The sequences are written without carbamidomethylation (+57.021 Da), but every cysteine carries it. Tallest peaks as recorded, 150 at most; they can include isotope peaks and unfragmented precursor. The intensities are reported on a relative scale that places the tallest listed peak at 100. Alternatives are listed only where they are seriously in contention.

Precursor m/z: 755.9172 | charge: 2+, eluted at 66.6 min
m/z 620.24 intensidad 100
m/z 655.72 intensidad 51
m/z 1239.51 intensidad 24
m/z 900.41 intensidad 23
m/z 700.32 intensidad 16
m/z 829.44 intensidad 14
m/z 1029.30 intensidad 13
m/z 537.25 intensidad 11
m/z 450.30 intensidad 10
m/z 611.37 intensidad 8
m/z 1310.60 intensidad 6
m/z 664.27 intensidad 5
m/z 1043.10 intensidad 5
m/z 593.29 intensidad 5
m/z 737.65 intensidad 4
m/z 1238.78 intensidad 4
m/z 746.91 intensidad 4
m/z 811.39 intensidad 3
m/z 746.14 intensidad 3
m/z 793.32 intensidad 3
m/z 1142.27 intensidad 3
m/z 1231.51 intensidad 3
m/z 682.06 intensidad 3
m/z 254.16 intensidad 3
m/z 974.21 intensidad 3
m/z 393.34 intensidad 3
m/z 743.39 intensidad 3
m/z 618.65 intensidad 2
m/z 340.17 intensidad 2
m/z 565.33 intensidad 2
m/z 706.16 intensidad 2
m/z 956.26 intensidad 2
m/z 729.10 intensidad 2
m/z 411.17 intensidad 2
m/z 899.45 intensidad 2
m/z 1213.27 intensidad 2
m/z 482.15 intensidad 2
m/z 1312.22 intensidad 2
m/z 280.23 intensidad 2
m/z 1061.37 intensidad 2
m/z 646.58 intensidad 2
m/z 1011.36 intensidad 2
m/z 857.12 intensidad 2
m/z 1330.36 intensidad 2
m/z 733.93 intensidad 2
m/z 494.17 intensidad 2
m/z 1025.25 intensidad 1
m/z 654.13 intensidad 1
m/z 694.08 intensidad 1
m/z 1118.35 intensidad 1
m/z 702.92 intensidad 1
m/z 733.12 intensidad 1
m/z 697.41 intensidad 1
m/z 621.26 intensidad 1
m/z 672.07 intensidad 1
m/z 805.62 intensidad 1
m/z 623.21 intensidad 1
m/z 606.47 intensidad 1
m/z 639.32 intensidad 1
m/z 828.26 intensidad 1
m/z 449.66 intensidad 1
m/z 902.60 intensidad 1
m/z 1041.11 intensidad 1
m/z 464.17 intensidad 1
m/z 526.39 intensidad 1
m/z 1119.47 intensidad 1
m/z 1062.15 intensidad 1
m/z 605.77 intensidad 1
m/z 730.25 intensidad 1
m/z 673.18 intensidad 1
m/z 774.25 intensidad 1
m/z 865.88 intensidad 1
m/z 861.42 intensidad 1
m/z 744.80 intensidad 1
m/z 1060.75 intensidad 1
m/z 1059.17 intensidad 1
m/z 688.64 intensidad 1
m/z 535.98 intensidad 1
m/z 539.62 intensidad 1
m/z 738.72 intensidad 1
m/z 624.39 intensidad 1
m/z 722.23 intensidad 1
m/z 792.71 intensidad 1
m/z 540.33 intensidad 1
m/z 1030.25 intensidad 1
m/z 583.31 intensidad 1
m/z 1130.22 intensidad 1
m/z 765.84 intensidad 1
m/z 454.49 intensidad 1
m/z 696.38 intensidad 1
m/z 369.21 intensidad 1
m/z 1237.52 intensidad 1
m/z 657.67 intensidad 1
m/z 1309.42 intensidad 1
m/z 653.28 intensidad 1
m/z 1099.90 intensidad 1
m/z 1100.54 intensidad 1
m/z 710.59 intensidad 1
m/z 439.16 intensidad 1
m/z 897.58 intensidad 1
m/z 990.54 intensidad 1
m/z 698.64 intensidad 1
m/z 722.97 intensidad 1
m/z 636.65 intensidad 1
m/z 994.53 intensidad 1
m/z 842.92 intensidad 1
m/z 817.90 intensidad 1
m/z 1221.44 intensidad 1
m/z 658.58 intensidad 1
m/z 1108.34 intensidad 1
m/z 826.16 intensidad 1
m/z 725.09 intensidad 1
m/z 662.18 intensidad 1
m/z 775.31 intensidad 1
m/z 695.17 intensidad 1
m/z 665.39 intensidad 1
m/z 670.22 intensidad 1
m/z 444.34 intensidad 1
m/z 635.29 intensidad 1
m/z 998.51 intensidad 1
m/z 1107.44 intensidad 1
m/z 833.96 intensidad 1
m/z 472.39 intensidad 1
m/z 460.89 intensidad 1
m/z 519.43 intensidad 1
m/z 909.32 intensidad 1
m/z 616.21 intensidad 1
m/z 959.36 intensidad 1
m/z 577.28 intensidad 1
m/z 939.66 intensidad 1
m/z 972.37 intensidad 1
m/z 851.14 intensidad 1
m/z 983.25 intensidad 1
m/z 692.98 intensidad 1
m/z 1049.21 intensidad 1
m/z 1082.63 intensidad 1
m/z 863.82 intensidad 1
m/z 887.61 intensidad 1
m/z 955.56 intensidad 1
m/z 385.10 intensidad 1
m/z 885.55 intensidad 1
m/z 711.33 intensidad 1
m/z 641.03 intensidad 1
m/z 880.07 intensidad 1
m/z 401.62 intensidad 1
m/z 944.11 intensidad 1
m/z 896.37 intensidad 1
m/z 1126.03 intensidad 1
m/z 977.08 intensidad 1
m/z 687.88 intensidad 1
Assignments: 254.16 [b3-H2O] | 393.34 [y3] | 450.30 [y4] | 482.15 [b5] | 537.25 [y5] | 593.29 [b6-H2O] | 620.24 [y11++] | 655.72 [y12++] | 664.27 [b7-H2O] | 665.39 [b7-H2O isotope] | 700.32 [y6] | 746.91 [precursor-H2O++] | 793.32 [b8-H2O] | 829.44 [y7] | 900.41 [y8] | 956.26 [b9-H2O] | 974.21 [b9] | 1029.30 [y9] | 1030.25 [y9 isotope] | 1231.51 [b12] | 1239.51 [y11] | 1310.60 [y12]
Top hit: VTAPLEAEYSGLVR[+6.0201]
Assignment confidence: very high, 99%
Runners-up: -
Modified residues: a heavy SILAC label on R14
Chemical formula: C61[13C]6H109N17O22
Calculated monoisotopic mass: 1509.8134 Da
Precursor error: +4.2 ppm
Explained intensity: 70%
Bond coverage: 10 of 13
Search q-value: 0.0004
Source protein: Integrin alpha-5 (Itga5, P11688)
Location: 698-711
Organism: Mus musculus

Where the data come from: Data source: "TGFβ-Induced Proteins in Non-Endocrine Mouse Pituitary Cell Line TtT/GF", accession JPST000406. The sample was sourced from Mus musculus. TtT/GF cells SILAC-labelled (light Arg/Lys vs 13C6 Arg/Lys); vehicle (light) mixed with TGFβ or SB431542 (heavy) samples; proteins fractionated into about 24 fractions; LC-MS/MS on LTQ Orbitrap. Sample details: strain: TtT/GF; material: cultured cells; silac mix: vehicle (light) and SB431542 TGFβ receptor I inhibitor (heavy); fraction: fraction 4. Proteins were cut into peptides with trypsin. Spectra from LTQ Orbitrap. The fragment scans are low resolution (about ±0.5 m/z).